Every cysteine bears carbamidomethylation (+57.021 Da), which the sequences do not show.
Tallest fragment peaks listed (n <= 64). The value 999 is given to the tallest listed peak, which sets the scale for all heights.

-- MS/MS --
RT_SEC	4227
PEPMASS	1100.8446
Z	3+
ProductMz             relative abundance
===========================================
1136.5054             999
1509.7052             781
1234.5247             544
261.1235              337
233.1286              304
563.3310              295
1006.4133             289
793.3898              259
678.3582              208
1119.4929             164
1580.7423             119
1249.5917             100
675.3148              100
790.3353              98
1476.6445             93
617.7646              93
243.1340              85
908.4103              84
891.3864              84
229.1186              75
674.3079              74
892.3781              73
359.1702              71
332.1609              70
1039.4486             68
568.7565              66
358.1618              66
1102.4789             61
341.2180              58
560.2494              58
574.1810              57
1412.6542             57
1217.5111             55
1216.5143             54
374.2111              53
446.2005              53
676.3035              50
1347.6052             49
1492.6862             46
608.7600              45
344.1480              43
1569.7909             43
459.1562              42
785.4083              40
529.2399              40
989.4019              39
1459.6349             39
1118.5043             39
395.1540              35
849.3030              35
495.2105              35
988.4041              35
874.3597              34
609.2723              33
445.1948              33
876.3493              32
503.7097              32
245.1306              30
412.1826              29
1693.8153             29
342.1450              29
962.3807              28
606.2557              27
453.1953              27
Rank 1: NPFSTQDTDLDLEMLAPYIPMDDDFQLR
Estimated probability: 99%
Other candidates: none found
Monoisotopic mass: 3299.5002 Da
Cleavages seen: 21 of 27
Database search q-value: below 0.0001
From protein: Hypoxia-inducible factor 1-alpha (HIF1A, Q16665)
Precursor neutral mass: 3299.512 Da
Order taken from the database: N1-F3, T5-Q6, F25-R28
What each peak is: 1136.5054 is y9 | 1509.7052 is y12 | 1234.5247 is b11 | 261.1235 is int. PY | 233.1286 is int. PY-CO | 563.3310 is y4 | 1006.4133 is b9 | 793.3898 is y6 | 678.3582 is y5 | 1119.4929 is b10 | 1580.7423 is y13 | 1249.5917 is y10 | 675.3148 is b6 | 790.3353 is b7 | 1476.6445 is b13 | 243.1340 is int. LE | 908.4103 is y7 | 891.3864 is b8 | 229.1186 is int. DL | 359.1702 is b3 | 332.1609 is int. PFS | 1039.4486 is y8 | 568.7565 is y9^2+ | 358.1618 is int. DLE | 1102.4789 is b10-NH3 | 560.2494 is y9-NH3^2+ | 574.1810 is int. PMDDD | 1412.6542 is y11 | 1217.5111 is b11-H2O M+1 | 1216.5143 is b11-H2O | 446.2005 is b4 | 1347.6052 is b12 | 1492.6862 is y12-NH3 | 344.1480 is int. DLD | 459.1562 is int. PMDD | 529.2399 is b5-H2O | 989.4019 is b9-H2O M+1 | 1459.6349 is b13-NH3 | 1118.5043 is y9-H2O | 988.4041 is b9-H2O | 874.3597 is b8-NH3 | 445.1948 is int. DTDL | 245.1306 is int. PF | 1693.8153 is y14 | 342.1450 is b3-NH3

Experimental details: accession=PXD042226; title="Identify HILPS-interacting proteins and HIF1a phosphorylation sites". Derived from Homo sapiens. Conditions of this sample: material: in vitro kinase reaction (recombinant GST-HIF1a); treatment: kinase: PLK1 T210D (active). Enzymatic digestion was performed using trypsin. The spectra come from Q Exactive, and fragmentation was by HCD.